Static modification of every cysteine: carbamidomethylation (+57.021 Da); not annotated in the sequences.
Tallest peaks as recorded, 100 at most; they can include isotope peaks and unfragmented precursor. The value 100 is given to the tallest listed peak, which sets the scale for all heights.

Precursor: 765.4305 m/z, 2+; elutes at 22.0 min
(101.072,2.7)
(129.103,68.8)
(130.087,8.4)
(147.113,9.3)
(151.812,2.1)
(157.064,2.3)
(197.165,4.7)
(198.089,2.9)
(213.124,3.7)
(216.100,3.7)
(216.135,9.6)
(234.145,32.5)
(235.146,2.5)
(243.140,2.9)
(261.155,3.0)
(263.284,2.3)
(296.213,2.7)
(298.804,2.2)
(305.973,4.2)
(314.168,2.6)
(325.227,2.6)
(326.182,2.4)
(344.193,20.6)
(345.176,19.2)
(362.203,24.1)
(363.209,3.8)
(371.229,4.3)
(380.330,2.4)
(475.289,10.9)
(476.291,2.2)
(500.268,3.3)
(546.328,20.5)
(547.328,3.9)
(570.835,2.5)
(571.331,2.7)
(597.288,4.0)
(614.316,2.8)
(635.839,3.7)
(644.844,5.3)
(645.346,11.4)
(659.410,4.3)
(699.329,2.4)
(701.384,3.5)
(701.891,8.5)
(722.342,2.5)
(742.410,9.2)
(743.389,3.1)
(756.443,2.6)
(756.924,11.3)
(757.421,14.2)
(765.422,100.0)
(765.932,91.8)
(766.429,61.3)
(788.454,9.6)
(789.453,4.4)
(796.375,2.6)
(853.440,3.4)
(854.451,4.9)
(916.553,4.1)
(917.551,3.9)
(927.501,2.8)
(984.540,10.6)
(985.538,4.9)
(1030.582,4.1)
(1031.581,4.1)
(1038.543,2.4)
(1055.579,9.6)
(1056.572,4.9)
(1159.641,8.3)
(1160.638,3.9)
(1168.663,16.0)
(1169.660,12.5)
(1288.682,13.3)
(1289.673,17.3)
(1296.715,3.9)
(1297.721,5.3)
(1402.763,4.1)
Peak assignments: 147.113 y1 +K; 234.145 y2 +S; 362.203 y3 +Q; 475.289 y4 +I; 546.328 y5 +A; 659.410 y6 +I; 788.454 y7 +E; 916.553 y8 +K; 1030.582 y9 +N; 1159.641 y10 +E; 1288.682 y11 +E; 644.844 y11^2; 701.384 y12^2 +I; 371.229 b3 +KIE; 500.268 b4 +E; 614.316 b5 +N; 742.410 b6 +K; 984.540 b8 +EI; 1055.579 b9 +A; 1168.663 b10 +I; 1296.715 b11 +Q; 129.103 y1-H2O; 130.087 y1-NH3; 216.135 y2-H2O; 344.193 y3-H2O; 345.176 y3-NH3; 635.839 y11-H2O^2; 597.288 b5-NH3; 853.440 b7-H2O; 1038.543 b9-NH3; 756.924 prec-NH3^2; 198.089 int. QS-H2O; 216.100 int. QS; 101.072 imm(Q); 235.146 y2 13C; 363.209 y3 13C; 476.291 y4 13C; 547.328 y5 13C; 757.421 prec-NH3^2 13C; 789.453 y7 13C; 917.551 y8 13C; 985.538 b8 13C; 1031.581 y9 13C; 1160.638 y10 13C; 1169.660 b10 13C; 1297.721 b11 13C
Top candidate: KIEENKEIAIQSK (99%)
Modified residues: none
Molecular formula: C66H116N18O23
Share of listed intensity explained: 54%
Protein's organism: Clostridioides difficile
Precursor neutral mass: 1528.846 Da
Residues the ladder does not order: none

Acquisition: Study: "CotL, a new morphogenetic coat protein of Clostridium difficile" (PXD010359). The material is from Clostridioides difficile 630. Experimental condition: strain: 630; material: spores; extract: total spore proteins, urea 8 M. The proteins were cleaved with trypsin. The mass spectrometer used was Q Exactive HF, with HCD as the fragmentation method.